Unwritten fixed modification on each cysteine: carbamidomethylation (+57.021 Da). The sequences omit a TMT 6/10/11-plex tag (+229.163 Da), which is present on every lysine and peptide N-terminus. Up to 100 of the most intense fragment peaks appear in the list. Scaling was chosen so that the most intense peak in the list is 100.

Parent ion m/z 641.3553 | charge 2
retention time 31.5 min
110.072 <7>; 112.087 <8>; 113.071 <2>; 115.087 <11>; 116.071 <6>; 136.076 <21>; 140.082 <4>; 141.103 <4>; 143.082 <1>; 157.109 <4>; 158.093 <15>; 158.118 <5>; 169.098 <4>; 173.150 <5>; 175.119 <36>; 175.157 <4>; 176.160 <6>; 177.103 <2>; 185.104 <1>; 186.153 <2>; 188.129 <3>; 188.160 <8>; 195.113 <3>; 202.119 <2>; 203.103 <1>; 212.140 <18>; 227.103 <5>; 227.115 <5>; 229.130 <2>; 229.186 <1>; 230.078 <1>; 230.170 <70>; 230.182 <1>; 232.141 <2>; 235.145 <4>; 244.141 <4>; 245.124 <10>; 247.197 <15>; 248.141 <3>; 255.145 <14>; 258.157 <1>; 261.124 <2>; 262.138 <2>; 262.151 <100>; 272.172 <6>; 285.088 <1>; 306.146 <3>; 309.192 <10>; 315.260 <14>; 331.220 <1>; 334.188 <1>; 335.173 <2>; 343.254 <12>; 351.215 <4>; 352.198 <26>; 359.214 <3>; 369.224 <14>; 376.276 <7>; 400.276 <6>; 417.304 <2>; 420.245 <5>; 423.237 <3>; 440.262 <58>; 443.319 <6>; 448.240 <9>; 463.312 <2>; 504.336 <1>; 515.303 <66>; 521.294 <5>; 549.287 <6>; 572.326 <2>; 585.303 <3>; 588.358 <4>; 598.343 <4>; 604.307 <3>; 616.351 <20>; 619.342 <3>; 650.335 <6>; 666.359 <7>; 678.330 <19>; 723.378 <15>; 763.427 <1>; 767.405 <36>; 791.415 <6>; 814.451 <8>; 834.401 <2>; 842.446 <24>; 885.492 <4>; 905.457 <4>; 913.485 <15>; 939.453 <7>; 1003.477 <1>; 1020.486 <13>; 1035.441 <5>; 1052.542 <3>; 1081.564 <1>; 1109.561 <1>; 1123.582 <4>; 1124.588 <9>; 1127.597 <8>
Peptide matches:
#1 LGDTPEAPPR [99%]
PTMs: only the fixed ones
Calculated mass: 1280.6928 Da
Mass error: +2.6 ppm
Intensity explained: 53%
Bond coverage: 8 of 9
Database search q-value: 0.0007
Protein: EH domain-binding protein 1-like protein 1 (Ehbp1l1, Q99MS7)
Species: Mus musculus
Ion assignments: 175.12 y1, 272.17 y2, 369.22 y3, 440.26 y4, 666.36 y6, 767.41 y7, 939.45 y9, 343.25 b1, 400.28 b2, 515.30 b3, 616.35 b4, 842.45 b6, 913.49 b7, 157.11 y1-H2O, 158.09 y1-NH3, 255.15 y2-NH3, 351.22 y3-H2O, 352.20 y3-NH3, 423.24 y4-NH3, 598.34 b4-H2O, 315.26 a1, 588.36 a4, 814.45 a6, 885.49 a7, 141.10 AP-CO internal, 169.10 AP internal, 195.11 PP internal, 227.10 PE internal, 112.09 imm. R-NH3, 230.17 whole tag

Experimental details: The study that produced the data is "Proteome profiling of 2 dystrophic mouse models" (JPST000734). The sample under study is from Mus musculus. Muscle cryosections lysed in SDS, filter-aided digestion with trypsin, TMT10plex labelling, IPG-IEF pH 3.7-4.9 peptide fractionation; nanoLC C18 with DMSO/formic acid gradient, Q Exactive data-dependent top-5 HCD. Conditions of this sample: strain: C57BL/6 background; material: tibialis anterior muscle; health: mixed: healthy and Duchenne muscular dystrophy models; time: 16 weeks of age; multiplexed genotypes: wild type, mdx, mdx52 (3 mice each); fraction: IEF fraction 35. Protein cleavage by trypsin. Which instrument and fragmentation? Q Exactive and HCD.